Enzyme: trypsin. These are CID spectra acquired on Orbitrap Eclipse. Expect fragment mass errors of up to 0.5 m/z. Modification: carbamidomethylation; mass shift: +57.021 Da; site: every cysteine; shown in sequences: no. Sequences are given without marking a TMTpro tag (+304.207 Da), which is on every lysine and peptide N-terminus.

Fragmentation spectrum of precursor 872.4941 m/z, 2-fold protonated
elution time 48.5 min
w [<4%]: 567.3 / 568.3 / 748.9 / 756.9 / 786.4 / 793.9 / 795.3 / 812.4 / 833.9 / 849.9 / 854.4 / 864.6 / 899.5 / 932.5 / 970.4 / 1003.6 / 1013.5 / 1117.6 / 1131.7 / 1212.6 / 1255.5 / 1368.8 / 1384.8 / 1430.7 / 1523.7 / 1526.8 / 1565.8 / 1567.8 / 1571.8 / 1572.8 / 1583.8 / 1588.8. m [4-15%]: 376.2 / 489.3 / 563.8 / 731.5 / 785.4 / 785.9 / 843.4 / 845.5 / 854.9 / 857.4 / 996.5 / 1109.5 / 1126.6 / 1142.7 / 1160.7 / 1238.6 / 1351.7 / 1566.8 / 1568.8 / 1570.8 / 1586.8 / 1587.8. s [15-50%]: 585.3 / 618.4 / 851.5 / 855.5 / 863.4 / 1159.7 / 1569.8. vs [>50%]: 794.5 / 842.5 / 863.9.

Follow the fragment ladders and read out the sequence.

Given a precursor m/z of 872.4941 and a charge of 2+, the neutral mass equals 1742.974 Da.

y ions in order from the C-terminus, measured from water plus a proton (19.018):
y? 585.3: +566.3 = an unassigned stretch
y? 812.4: +227.1 = a gap (could be A + R, or L/I + N, or Q + V, in either order)
y? 899.5: +87.1 = S
y? 1013.5: +114.0 = N
y? 1126.6: +113.1 = L/I
y? 1255.5: +128.9 = E
y? 1368.8: +113.3 = L/I
MH+ exceeds the last y ion by 375.2, corresponding to A with the terminal +304.21

b-ion ladder, read starting at the N-terminus, from a single proton (1.007):
b1 376.2: +375.2 = A with the terminal +304.21
b2 489.3: +113.1 = L/I
b3 618.4: +129.1 = E
b4 731.5: +113.1 = L/I
b5 845.5: +114.0 = N
b6 932.5: +87.0 = S
b7 1003.6: +71.1 = A
b8 1159.7: +156.1 = R
b10 1384.8: +225.1 = a gap (could be P + Q, in either order)
b12 1569.8: +185.0 = a gap (could be A + N, or G + Q, in either order)
Beyond the last b ion, up to the whole peptide (MH+, less water): 156.2 = R

From these steps alone: ALELNSAR{225.1}{185.0}R. Any L could be I.

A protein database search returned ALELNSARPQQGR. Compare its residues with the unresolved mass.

PQ weighs 225.111, for the gap of 225.1.
QG weighs 185.080, for the gap of 185.0.
Its calculated mass is 1742.971 Da, and the precursor gives 1742.974.

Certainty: 99%
Assigned peaks: 376.2: b1, 489.3: b2, 563.8: y10^2, 567.3: y5-18, 568.3: y5-17, 585.3: y5, 618.4: b3, 731.5: b4, 812.4: y7, 845.5: b5, 863.9: prec-18^2, 899.5: y8, 932.5: b6, 996.5: y9-17, 1003.6: b7, 1013.5: y9, 1109.5: y10-17, 1126.6: y10, 1131.7: a8, 1142.7: b8-17, 1159.7: b8, 1160.7: b8 isotope, 1255.5: y11, 1351.7: y12-17, 1368.8: y12, 1384.8: b10, 1569.8: b12, 1570.8: b12 isotope